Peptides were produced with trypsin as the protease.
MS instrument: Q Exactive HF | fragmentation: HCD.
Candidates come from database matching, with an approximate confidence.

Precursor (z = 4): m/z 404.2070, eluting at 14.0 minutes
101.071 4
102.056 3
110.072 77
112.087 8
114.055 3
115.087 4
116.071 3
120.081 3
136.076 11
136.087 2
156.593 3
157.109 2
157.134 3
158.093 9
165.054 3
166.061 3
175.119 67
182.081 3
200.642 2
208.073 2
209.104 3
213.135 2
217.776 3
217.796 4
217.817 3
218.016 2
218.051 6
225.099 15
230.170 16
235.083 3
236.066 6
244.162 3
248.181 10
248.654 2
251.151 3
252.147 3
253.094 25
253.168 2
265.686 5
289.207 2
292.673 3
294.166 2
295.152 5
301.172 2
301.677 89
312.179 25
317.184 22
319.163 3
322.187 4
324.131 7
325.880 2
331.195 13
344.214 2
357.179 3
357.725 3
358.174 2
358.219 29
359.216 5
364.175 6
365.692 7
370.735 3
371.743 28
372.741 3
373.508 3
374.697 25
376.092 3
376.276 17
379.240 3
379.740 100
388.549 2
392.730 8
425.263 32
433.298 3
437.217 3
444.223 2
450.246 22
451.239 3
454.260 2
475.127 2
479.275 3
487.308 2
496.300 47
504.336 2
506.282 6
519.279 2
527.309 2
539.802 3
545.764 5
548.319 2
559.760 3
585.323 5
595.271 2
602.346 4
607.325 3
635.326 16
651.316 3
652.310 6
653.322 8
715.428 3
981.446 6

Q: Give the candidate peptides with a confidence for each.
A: (+229.16)-RTDLC(+47.98)DHALHR
Reliability: 90%
Alternatives: none

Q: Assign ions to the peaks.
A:
110.072: imm(H)
112.087: imm(R-NH3)
156.593: y2²⁺
157.109: y1-H2O
158.093: y1-NH3
175.119: y1
209.104: HA internal
213.135: y3²⁺
225.099: DH-CO internal
230.170: whole tag
244.162: b2²⁺
248.654: y4²⁺
251.151: LH internal
253.094: DH internal
292.673: b3-H2O²⁺
294.166: y2-H2O
295.152: y2-NH3
301.677: b3²⁺
312.179: y2
317.184: y5²⁺
322.187: HAL internal
324.131: DHA internal
358.219: b4²⁺
365.692: y6-H2O²⁺
373.508: b7³⁺
374.697: y6²⁺
425.263: y3
437.217: DHAL internal
475.127: C(+47.98)DHA internal
479.275: y4-NH3
496.300: y4
559.760: b7²⁺
585.323: b3-NH3
602.346: b3
715.428: b4
981.446: b6